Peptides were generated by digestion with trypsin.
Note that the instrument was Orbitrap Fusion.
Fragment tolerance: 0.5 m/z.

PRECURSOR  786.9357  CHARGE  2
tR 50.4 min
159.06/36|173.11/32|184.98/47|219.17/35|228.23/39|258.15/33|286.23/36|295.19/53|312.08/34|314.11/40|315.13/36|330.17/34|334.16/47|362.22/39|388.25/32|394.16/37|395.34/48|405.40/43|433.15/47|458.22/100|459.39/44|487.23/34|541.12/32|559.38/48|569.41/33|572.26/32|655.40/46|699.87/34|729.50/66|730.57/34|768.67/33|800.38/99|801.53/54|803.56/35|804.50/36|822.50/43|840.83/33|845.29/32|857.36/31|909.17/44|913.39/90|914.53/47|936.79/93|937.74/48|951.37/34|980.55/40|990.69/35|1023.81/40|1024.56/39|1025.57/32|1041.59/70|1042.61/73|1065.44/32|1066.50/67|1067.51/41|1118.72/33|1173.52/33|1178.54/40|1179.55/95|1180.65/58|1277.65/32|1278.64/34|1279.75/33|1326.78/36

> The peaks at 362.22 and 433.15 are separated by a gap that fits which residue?
Spacing 70.93 -> alanine (A), residue mass 71.04.

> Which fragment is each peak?
a2+ = 219.17 | a3+ = 334.16 | b3+ = 362.22 | b4+ = 433.15 | y4+ = 458.22 | y5+ = 559.38 | y7+ = 729.50 | y7+ M+1 = 730.57 | y8+ = 800.38 | y8+ M+1 = 801.53 | y9+ = 913.39 | y9+ M+1 = 914.53 | y10+ = 1041.59 | y13+ = 1326.78

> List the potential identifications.
* VFDAVQIAGITPDVK (99%)